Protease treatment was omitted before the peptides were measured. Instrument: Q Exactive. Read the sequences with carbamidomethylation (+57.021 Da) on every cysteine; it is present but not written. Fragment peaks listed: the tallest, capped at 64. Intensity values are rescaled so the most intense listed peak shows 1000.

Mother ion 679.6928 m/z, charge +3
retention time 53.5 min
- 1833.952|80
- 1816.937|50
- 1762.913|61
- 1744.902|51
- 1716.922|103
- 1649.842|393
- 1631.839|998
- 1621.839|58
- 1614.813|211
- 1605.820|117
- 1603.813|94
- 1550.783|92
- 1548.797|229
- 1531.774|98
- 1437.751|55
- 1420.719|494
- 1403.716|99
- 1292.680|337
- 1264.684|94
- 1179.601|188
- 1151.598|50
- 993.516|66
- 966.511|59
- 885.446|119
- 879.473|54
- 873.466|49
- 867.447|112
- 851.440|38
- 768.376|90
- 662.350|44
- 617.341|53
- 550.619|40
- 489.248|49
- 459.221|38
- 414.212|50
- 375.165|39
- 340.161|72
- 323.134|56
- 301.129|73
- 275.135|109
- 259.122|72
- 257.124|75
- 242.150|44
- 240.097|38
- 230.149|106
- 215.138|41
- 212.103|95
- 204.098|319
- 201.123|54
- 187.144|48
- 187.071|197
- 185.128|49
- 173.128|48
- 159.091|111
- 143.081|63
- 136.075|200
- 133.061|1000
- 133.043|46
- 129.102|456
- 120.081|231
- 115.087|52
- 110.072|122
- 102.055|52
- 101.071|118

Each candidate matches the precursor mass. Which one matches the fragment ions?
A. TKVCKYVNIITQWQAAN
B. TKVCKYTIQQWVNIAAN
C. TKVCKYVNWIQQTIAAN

Choice C, TKVCKYVNWIQQTIAAN.

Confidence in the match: high, 99%
Interpreted peaks:
  133.061 y1+
  1631.839 b13-H2O+
  1649.842 b13+
  1292.680 b10+
  204.098 y2+
  1548.797 b12+
  136.075 imm. Y
  187.071 y2-NH3+
  1179.601 b9+
  101.071 imm. Q
  159.091 imm. W
  275.135 y3+
  230.149 b2+
  1403.716 b11-NH3+
  1531.774 b12-NH3+
  1264.684 a10+
  1833.952 b15+
  257.124 y3-H2O+
  301.129 internal-NW
  993.516 b8+
  143.081 internal-AA
  1762.913 b14+
  1621.839 a13+
  879.473 b7+
  617.341 b5+
  115.087 internal-AA-CO
  1744.902 b14-H2O+
  1151.598 a9+
  1816.937 b15-NH3+
  414.212 internal-NWI
  489.248 b4+
  185.128 internal-IA
  187.144 internal-TI-CO
  133.043 imm. C(cam)
  242.150 internal-IQ
  215.138 internal-TI